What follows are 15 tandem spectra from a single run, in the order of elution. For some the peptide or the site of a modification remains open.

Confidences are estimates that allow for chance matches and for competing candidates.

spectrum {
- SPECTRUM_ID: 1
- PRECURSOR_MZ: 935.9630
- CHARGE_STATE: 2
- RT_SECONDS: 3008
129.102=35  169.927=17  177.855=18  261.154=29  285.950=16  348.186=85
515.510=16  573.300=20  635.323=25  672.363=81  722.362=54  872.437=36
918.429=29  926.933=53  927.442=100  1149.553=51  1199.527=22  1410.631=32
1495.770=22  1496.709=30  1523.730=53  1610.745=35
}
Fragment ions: 927.442 (parent-NH3 2+) | 348.186 (y3) | 672.363 (b6) | 722.362 (y7) | 1523.730 (b14) | 926.933 (parent-H2O 2+) | 1149.553 (b10) | 1610.745 (b15) | 129.102 (y1-H2O) | 1410.631 (b13) | 261.154 (y2) | 635.323 (y6) | 1199.527 (y11) | 573.300 (b5)
Candidate: RESSLVFDSQSSSISNK
Reliability: 0.90
Chemical formula: C77H127N23O31; Error: +2.5 ppm; Intensity explained: 78%; Bonds covered: 7 of 16; From protein: Aminopeptidase N (Anpep, P97449); Location: 362-378; Measured neutral mass: 1869.911 Da; Residues the ladder does not order: R1-L5, F7-Q10, N16-K17

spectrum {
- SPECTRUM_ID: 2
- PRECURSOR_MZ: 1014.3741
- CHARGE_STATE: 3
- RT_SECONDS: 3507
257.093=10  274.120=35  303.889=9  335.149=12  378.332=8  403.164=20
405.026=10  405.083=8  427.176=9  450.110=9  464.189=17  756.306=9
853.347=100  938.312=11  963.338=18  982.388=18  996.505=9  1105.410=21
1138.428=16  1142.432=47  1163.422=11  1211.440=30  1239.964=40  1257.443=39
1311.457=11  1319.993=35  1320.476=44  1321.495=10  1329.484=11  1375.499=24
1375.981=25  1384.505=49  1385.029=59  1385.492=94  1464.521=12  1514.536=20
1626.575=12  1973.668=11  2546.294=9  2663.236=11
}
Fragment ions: 853.347 (y6) | 1385.492 (y11) | 1384.505 (y23 2+) | 1142.432 (y8) | 1239.964 (y21 2+) | 1257.443 (y9) | 274.120 (b2) | 1319.993 (y22 2+) | 1211.440 (y20 2+) | 1375.981 (y23-NH3 2+) | 1375.499 (y23-H2O 2+) | 1105.410 (y18 2+) | 403.164 (b3) | 963.338 (y15 2+) | 982.388 (y7) | 464.189 (y3) | 335.149 (y2) | 1464.521 (y24 2+) | 1311.457 (y10-NH3) | 756.306 (y5) | 450.110 (int C[+57.0215]EC[+57.0215]) | 427.176 (y6 2+)
Candidate: LC[+57.0215]EC[+57.0215]GPDGQVTC[+57.0215]QEGADC[+57.0215]EPYEEC[+57.0215]R + a sodium ion in place of a proton (+21.982 Da) (site open)
Reliability: 0.90
From protein: Mucin-2 (Fcgbp, E9Q9C6); Location: 1994-2018; Measured neutral mass: 3040.100 Da

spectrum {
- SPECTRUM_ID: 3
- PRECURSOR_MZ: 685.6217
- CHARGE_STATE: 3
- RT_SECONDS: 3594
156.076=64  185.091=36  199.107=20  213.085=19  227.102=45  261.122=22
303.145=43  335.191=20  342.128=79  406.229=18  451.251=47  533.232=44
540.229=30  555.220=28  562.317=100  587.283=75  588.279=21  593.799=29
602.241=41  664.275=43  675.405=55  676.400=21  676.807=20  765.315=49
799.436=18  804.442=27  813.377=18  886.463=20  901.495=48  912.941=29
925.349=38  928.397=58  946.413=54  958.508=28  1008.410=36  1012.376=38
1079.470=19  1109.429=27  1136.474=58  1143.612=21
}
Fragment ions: 342.128 (int PED) | 587.283 (b5-H2O) | 156.076 (y1) | 928.397 (b8-H2O) | 946.413 (b8) | 765.315 (y6) | 533.232 (y4) | 303.145 (y2) | 664.275 (y5) | 602.241 (int PYPED) | 1012.376 (y8) | 925.349 (y7) | 555.220 (y9 2+) | 1109.429 (y9) | 813.377 (b7-H2O)
Candidate: ESKPYPEDPSC[+57.0215]TMTEFH
Reliability: 0.99
Chemical formula: C88H127N21O32S2; Error: +1.7 ppm; Intensity explained: 46%; Bonds covered: 8 of 16; From protein: Aminopeptidase N (Anpep, P97449); Location: 253-269; Measured neutral mass: 2053.843 Da; Residues the ladder does not order: E1-D8, T14-E15

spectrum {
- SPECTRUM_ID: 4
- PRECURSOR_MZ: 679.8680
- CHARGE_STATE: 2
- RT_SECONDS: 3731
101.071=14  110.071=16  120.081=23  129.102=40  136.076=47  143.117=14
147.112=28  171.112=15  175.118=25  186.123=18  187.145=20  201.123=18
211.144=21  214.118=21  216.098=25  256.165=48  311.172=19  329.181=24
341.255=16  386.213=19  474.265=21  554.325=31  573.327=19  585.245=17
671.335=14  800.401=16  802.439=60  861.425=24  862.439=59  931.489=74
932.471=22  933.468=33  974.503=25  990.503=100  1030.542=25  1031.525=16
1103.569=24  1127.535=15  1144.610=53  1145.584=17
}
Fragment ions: 931.489 (y8) | 802.439 (y7) | 175.118 (y1) | 1030.542 (y9) | 329.181 (b3) | 474.265 (y4) | 187.145 (a2) | 311.172 (b3-H2O) | 101.071 (imm. Q)
Candidate: ITNVESQLGEIR
Reliability: 0.99
Chemical formula: C57H99N17O21; Error: +1.0 ppm; Intensity explained: 25%; Bonds covered: 5 of 11; Measured neutral mass: 1357.721 Da; Residues the ladder does not order: I1-N3, S6-L8, G9-I11

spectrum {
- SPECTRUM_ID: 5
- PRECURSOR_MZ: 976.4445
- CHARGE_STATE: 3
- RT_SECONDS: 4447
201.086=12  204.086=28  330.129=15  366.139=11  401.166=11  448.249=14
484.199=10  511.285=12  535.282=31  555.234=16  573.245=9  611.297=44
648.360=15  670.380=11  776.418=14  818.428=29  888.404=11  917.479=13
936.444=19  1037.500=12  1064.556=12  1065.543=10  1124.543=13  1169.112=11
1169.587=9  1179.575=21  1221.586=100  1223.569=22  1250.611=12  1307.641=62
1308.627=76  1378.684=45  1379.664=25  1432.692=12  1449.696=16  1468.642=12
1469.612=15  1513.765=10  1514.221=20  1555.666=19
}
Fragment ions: 1221.586 (y11) | 1308.627 (y12) | 611.297 (y11 2+) | 535.282 (y5) | 1555.666 (y14) | 936.444 (y8) | 648.360 (y6) | 776.418 (y7) | 448.249 (y4) | 1124.543 (y10) | 511.285 (int PSNLV) | 1037.500 (y9) | 1468.642 (y13) | 888.404 (b9-NH3)
Candidate: GSSYPSNLVYTTTSC[+57.0215]SPSTC[+57.0215]QLSSSVR with an M+1 precursor
Reliability: 0.80
Runners-up: GSSYPSN[+0.9840]LVYTTTSC[+57.0215]SPSTC[+57.0215]QLSSSVR 0.10
Measured neutral mass: 2926.312 Da (M+1 peak)

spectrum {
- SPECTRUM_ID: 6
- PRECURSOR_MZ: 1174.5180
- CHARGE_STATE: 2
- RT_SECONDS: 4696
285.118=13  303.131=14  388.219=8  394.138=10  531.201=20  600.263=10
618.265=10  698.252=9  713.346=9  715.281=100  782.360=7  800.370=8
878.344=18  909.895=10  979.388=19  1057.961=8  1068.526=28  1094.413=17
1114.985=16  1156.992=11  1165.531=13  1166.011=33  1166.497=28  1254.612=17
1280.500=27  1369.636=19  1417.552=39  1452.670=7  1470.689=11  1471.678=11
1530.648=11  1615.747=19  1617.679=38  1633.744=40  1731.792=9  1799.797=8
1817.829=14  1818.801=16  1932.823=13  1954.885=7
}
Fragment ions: 715.281 (y6) | 1633.744 (b15) | 1417.552 (y11) | 1617.679 (y13) | 1166.011 (parent-NH3 2+) | 1068.526 (b11) | 1280.500 (y10) | 531.201 (y4) | 1615.747 (b15-H2O) | 1369.636 (b13) | 979.388 (y8) | 878.344 (y7) | 1094.413 (y9) | 1254.612 (b12) | 1114.985 (b20 2+) | 303.131 (b4) | 1817.829 (b17) | 1932.823 (y16) | 285.118 (b4-H2O) | 1530.648 (y12) | 1470.689 (b14) | 394.138 (y3) | 600.263 (b7-H2O) | 618.265 (b7) | 698.252 (y6-NH3) | 713.346 (b8-H2O) | 1057.961 (b19 2+) | 800.370 (b9-H2O) | 1799.797 (b17-H2O) | 1954.885 (b18) | 1452.670 (b14-H2O)
Candidate: SGSAIDSISLHWDTYPSHC[+57.0215]NT
Reliability: 0.99
Chemical formula: C100H146N28O36S; Error: +1.7 ppm; Intensity explained: 84%; Bonds covered: 15 of 20; From protein: Zymogen granule membrane protein 16 (Zg16, Q8K0C5); Location: 146-166; Measured neutral mass: 2347.021 Da; Residues the ladder does not order: S1-A4, D6-S7, P16-S17

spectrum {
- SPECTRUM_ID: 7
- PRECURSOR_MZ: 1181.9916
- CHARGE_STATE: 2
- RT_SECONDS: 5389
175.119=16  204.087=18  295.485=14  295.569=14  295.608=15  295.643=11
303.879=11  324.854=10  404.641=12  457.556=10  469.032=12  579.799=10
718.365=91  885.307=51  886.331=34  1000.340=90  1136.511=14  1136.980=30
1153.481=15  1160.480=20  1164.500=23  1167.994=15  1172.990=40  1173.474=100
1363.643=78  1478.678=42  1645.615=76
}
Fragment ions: 1173.474 (parent-NH3 2+) | 718.365 (y6) | 1000.340 (b9) | 1363.643 (y12) | 1645.615 (b15) | 885.307 (b8) | 1478.678 (y13) | 1172.990 (parent-H2O 2+) | 175.119 (y1) | 1153.481 (y20 2+)
Candidate: GSWGTVC[+57.0215]DDSWGISDANVVC[+57.0215]R and a sodium ion in place of a proton (+21.982 Da), position not fixed by the fragments
Reliability: 0.30
Measured neutral mass: 2361.969 Da

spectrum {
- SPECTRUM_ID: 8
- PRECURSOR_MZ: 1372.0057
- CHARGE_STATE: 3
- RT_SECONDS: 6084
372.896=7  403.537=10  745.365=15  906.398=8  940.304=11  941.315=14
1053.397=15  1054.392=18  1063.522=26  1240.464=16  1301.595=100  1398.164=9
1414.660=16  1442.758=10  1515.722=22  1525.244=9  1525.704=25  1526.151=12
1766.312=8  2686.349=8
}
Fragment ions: 1301.595 (y12) | 1063.522 (b10) | 1515.722 (y14) | 1414.660 (y13) | 745.365 (y7)
Candidate: SGKDITTVNFPPALASGGGYTM[+15.9949]SSQLTLPAVEC[+57.0215]PEGESVK with an M+2 precursor
Reliability: 0.55
Measured neutral mass: 4112.995 Da (M+2 peak)

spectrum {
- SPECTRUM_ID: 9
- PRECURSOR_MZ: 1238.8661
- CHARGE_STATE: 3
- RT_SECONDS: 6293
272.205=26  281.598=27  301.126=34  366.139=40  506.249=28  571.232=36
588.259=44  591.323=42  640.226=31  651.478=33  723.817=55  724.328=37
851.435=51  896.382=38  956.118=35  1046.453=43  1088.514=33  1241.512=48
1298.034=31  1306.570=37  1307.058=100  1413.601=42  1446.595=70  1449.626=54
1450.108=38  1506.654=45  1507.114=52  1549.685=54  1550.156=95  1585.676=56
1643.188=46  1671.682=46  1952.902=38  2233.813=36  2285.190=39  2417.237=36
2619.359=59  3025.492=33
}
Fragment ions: 1307.058 (y23 2+) | 1550.156 (y28 2+) | 723.817 (y14 2+) | 1449.626 (y26 2+) | 1643.188 (y29 2+) | 1506.654 (y27 2+) | 588.259 (y11 2+) | 1046.453 (y19 2+) | 896.382 (y17 2+) | 301.126 (b3) | 1298.034 (y23-H2O 2+)
Candidate: GGWEWSNADVMNYINWETN[+0.9840]PSSSSGNHC[+57.0215]GTLSR
Reliability: 0.70
Runners-up: GGWEWSNADVMNYIN[+0.9840]WETNPSSSSGNHC[+57.0215]GTLSR 0.10
Measured neutral mass: 3713.576 Da

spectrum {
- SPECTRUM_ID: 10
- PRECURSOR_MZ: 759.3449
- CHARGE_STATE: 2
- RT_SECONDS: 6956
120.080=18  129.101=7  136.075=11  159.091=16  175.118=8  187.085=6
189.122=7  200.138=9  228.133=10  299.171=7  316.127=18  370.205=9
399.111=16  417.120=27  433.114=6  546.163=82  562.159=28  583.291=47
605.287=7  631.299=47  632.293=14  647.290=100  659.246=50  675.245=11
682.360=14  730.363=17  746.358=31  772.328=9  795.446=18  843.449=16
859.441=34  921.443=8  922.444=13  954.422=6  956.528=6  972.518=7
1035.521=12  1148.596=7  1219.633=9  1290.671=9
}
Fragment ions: 647.290 (y5) | 546.163 (b4) | 659.246 (b5) | 583.291 (y5-CH4SO) | 859.441 (y7) | 746.358 (y6) | 417.120 (b3) | 316.127 (int WE) | 795.446 (y7-CH4SO) | 159.091 (imm. W) | 399.111 (b3-H2O) | 682.360 (y6-CH4SO) | 772.328 (b6) | 175.118 (y1) | 972.518 (y8)
Candidate: C[+39.9949]SWEILVPNM[+15.9949]NR
Reliability: 0.70
Measured neutral mass: 1516.675 Da

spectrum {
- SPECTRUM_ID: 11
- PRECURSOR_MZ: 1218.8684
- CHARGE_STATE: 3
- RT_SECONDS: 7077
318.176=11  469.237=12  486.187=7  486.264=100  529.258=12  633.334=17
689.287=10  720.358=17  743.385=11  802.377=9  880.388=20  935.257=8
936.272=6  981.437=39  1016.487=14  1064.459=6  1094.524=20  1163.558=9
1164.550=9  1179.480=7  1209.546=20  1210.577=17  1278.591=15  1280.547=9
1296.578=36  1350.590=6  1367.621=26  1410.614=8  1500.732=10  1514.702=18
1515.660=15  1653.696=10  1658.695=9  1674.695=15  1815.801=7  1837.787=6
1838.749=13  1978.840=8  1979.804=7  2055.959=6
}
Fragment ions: 486.264 (y5) | 981.437 (y9) | 1296.578 (y12) | 1367.621 (y13) | 1209.546 (y11) | 1094.524 (y10) | 880.388 (y8) | 1514.702 (y14) | 633.334 (y6) | 720.358 (y7) | 1674.695 (y15) | 1278.591 (b11) | 1016.487 (b9) | 469.237 (y5-NH3) | 318.176 (y3) | 743.385 (b7) | 1163.558 (b10) | 1978.840 (b17) | 1179.480 (y21-NH3 2+) | 1815.801 (b16) | 1837.787 (y16) | 1350.590 (y13-NH3)
Candidate: TIKDGDIC[+57.0215]LFDMGGEYYC[+57.0215]FASDITC[+57.0215]SFPANGK with an M+2 precursor
Reliability: 0.99
Chemical formula: C159H234N38O53S4; Intensity explained: 71%; Bonds covered: 17 of 31; From protein: Xaa-Pro dipeptidase (Pepd, Q11136); Location: 266-297; Measured neutral mass: 3653.583 Da (M+2 peak); Residues the ladder does not order: T1-I7, C8-L9, M12-Y16, P28-A29, N30-K32

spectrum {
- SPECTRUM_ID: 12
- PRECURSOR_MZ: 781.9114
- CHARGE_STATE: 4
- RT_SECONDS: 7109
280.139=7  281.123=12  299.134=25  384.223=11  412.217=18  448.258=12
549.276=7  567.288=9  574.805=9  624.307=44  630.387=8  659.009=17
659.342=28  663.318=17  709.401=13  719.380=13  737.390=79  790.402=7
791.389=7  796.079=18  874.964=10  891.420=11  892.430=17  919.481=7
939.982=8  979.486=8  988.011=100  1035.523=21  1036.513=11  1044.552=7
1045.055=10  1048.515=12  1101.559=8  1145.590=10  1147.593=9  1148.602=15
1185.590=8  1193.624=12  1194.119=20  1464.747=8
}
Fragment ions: -
Candidate: unassigned
Measured neutral mass: 3123.616 Da

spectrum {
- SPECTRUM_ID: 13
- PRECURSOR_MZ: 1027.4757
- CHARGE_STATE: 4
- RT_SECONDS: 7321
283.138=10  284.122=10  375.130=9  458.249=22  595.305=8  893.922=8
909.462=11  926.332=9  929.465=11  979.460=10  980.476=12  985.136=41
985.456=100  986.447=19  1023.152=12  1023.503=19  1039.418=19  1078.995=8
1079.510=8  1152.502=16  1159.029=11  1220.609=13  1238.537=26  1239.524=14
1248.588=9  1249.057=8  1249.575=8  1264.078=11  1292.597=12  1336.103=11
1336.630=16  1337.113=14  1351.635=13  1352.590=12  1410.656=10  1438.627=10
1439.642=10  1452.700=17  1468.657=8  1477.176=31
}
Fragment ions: 985.136 (y29 3+) | 1477.176 (y29 2+) | 458.249 (y3) | 1039.418 (b8) | 1152.502 (b9) | 1292.597 (y25 2+) | 1264.078 (y24 2+) | 1336.103 (y26 2+) | 909.462 (y8) | 1159.029 (y22 2+) | 1410.656 (y13) | 283.138 (int PGQ) | 375.130 (b3) | 926.332 (b7) | 1078.995 (y21 2+) | 1468.657 (y29-NH3 2+) | 893.922 (y17 2+) | 595.305 (y4) | 1249.575 (b10)
Candidate: DC[+57.0215]VYDLC[+57.0215]LLPGQSGPLC[+57.0215]DALAAYAAAC[+57.0215]QAAGGTVHPWR with an M+2 precursor
Reliability: 0.85
Chemical formula: C177H270N50O55S4; Intensity explained: 42%; Bonds covered: 15 of 37; From protein: Mucin-2 (Fcgbp, E9Q9C6); Location: 674-711; Measured neutral mass: 4105.874 Da (M+2 peak); Residues the ladder does not order: D1-V3, Y4-C7, G11-Q12, P15-L16, D18-A21, A22-A25, A26-A30, G31-V34, P36-R38

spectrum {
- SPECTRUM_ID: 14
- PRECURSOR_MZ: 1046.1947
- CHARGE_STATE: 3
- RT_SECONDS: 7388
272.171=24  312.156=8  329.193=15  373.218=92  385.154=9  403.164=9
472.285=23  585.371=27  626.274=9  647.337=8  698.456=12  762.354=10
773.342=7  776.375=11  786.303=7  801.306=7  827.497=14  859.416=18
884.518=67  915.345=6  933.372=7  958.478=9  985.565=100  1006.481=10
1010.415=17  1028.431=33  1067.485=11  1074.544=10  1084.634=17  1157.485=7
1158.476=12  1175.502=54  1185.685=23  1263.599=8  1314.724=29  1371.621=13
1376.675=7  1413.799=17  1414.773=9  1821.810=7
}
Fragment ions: 985.565 (y9) | 373.218 (y3) | 884.518 (y8) | 1175.502 (b10) | 1028.431 (b9) | 1314.724 (y12) | 585.371 (y5) | 272.171 (y2) | 1185.685 (y11) | 472.285 (y4) | 1084.634 (y10) | 1413.799 (y13) | 1010.415 (b9-H2O) | 827.497 (y7) | 1371.621 (b12) | 1158.476 (b10-NH3) | 698.456 (y6) | 385.154 (b3-H2O) | 626.274 (int PDGENI) | 403.164 (b3) | 647.337 (int PVTSYV) | 801.306 (b7) | 1157.485 (b10-H2O) | 915.345 (b8)
Candidate: EIC[+57.0215]PDGENIFPVTSYVETVTGEILVTPR with an M+1 precursor
Reliability: 0.99
Chemical formula: C139H219N33O47S; Intensity explained: 80%; Bonds covered: 18 of 27; From protein: Prolactin-induced protein (Sval1, Q9D2X6); Location: 119-146; Measured neutral mass: 3135.562 Da (M+1 peak); Residues the ladder does not order: E1-C3, P4-E7, P11-V12, T13-Y15, P27-R28

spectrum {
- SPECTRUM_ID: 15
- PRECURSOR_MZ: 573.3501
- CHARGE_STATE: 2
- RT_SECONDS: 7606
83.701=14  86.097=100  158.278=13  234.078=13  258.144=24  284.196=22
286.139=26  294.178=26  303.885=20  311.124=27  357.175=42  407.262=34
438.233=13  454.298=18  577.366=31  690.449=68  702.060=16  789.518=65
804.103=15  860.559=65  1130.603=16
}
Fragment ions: 86.097 (imm. L/I) | 690.449 (y6) | 860.559 (y8) | 789.518 (y7) | 357.175 (b4) | 407.262 (y3) | 577.366 (y5) | 286.139 (b3) | 258.144 (a3) | 284.196 (int LAV) | 438.233 (b5-H2O)
Candidate: DGLAVLGIFLK
Reliability: 0.99
Chemical formula: C55H92N12O14; Error: +0.0 ppm; Intensity explained: 74%; Bonds covered: 5 of 10; From protein: Carbonic anhydrase 2 (Ca2, P00920); Location: 138-148; Measured neutral mass: 1144.686 Da; Residues the ladder does not order: D1-L3, G7-I8, F9-K11

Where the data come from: Conditions of this sample: strain: C57BL/6J; material: feces; treatment: 20% casein protein diet. Cleaved with trypsin. Data were collected with HCD fragmentation on Q Exactive HF.